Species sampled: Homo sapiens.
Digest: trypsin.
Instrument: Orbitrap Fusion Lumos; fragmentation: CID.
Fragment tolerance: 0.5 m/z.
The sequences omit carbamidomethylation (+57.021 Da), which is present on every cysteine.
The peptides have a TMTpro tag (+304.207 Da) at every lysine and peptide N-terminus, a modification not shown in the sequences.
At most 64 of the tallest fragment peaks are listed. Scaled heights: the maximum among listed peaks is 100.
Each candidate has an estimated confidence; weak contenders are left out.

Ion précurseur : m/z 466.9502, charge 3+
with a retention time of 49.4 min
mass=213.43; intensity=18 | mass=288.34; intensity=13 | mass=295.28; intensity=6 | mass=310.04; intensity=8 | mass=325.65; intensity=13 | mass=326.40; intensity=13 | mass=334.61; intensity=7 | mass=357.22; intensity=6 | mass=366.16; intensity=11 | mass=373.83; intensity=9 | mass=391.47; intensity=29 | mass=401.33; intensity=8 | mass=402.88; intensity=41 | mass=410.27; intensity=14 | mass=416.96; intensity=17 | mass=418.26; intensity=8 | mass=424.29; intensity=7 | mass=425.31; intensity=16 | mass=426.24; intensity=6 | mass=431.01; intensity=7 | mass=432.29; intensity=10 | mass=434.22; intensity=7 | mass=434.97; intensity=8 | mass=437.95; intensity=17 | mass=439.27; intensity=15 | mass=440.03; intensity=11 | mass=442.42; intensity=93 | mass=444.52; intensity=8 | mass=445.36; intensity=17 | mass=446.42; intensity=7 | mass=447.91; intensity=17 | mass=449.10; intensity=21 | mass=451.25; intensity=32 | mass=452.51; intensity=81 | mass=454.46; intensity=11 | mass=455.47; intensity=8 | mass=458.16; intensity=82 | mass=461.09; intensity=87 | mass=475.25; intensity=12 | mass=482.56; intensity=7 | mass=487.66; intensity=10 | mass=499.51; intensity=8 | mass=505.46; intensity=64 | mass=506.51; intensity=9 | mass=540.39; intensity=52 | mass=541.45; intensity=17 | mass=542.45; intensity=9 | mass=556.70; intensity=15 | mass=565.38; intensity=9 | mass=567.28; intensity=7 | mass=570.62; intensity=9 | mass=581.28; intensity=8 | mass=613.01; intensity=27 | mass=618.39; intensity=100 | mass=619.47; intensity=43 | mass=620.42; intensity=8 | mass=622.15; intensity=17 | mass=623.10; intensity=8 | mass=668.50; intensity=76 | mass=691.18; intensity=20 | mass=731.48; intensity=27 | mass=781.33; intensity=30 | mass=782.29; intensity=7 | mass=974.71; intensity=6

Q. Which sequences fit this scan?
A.
* SILLQDHIR: confident, 99%

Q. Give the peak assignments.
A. 618.39 = b3 | 461.09 = precursor-H2O^3 | 668.50 = y5 | 505.46 = b2 | 540.39 = y4 | 619.47 = b3 13C | 781.33 = y6 | 391.47 = y6^2 | 731.48 = b4 | 613.01 = b8^2 | 213.43 = y3^2 | 447.91 = y7^2 | 541.45 = y4 13C | 425.31 = y3 | 556.70 = b7^2 | 288.34 = y2 | 366.16 = b4^2 | 506.51 = b2 13C | 334.61 = y5^2 | 782.29 = y6 13C | 974.71 = b6 | 426.24 = y3 13C | 357.22 = b4-H2O^2

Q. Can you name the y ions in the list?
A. y2, y3, y4, y5, y6 and y7.

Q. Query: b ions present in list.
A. b2, b3, b4, b6, b7 and b8.

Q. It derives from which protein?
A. Atlastin-3 (ATL3, Q6DD88), residues 48 to 56.